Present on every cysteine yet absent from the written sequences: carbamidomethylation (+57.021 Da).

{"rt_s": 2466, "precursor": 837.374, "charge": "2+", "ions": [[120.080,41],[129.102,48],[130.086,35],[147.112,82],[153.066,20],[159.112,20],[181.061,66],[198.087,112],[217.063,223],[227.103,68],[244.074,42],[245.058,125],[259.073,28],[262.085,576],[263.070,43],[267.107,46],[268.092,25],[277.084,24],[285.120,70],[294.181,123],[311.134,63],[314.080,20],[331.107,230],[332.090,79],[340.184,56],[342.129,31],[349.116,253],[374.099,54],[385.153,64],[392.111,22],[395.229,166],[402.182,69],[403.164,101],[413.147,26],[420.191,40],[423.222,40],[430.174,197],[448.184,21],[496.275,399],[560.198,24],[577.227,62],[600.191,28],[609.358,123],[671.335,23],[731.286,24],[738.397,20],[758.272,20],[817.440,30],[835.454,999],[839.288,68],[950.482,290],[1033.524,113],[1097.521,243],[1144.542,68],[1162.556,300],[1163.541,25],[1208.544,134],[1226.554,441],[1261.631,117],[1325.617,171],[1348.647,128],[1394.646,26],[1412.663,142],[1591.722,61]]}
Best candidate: M[+15.9949]NSVEM[+15.9949]DPEITTFK
Confidence: 99%
Modified residues: oxidation on M1 and oxidation on M6; Share of listed intensity explained: 84%; Precursor neutral mass: 1672.733 Da
Labelled peaks:
  120.080 imm(F)
  129.102 y1-H2O+
  130.086 y1-NH3+
  147.112 y1+
  198.087 b2-CH4SO+
  227.103 int(PE)
  244.074 b2-H2O+
  245.058 b2-NH3+
  259.073 int(EM[+15.9949]-H2O)
  262.085 b2+
  263.070 int(M[+15.9949]D)
  277.084 int(EM[+15.9949])
  285.120 b3-CH4SO+
  294.181 y2+
  331.107 b3-H2O+
  332.090 b3-NH3+
  340.184 int(PEI)
  342.129 int(DPE)
  349.116 b3+
  374.099 int(EM[+15.9949]D-H2O)
  392.111 int(EM[+15.9949]D)
  395.229 y3+
  420.191 a4+
  430.174 b4-H2O+
  448.184 b4+
  496.275 y4+
  560.198 b5-NH3+
  577.227 b5+
  609.358 y5+
  738.397 y6+
  817.440 y7-H2O+
  835.454 y7+
  839.288 b7+
  950.482 y8+
  1033.524 y9-CH4SO+
  1097.521 y9+
  1162.556 y10-CH4SO+
  1208.544 y10-H2O+
  1226.554 y10+
  1261.631 y11-CH4SO+
  1325.617 y11+
  1394.646 y12-H2O+
  1412.663 y12+

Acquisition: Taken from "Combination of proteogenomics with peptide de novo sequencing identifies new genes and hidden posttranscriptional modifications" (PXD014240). The sample was taken from Sordaria macrospora. The sample: strain: R19027 (wild type); genotype: wild type; genome: PRJNA391581; material: mycelium; time: 7 days; medium: BMM liquid medium; method: trypsin digestion, pH 8. Cleavage enzyme: trypsin.